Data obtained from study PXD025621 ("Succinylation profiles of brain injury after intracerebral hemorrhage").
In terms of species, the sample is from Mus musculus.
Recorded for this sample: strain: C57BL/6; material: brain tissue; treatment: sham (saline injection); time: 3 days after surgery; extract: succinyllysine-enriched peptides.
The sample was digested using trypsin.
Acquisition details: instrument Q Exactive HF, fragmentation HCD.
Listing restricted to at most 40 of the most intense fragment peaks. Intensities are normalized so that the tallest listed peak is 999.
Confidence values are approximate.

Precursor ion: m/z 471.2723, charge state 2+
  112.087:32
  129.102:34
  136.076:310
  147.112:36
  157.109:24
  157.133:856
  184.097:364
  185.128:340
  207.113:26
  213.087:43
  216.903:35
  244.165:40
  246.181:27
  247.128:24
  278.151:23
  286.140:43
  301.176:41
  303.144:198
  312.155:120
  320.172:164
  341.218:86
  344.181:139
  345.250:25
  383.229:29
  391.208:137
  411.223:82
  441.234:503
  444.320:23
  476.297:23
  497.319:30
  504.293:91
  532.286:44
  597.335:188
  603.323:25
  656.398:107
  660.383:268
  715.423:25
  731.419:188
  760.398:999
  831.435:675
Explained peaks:
129.102 → y1-H2O
147.112 → y1
246.181 → y2
286.140 → b2
345.250 → y3
444.320 → y4
656.398 → y6
Top candidate: GK(succ)PDVVVK
Match probability: 90%
Modifications: succinylation on K2
Elemental formula: C42H72N10O14
Calculated monoisotopic mass: 940.5229 Da
Precursor mass error: +7.5 ppm
Measured neutral mass: 940.530 Da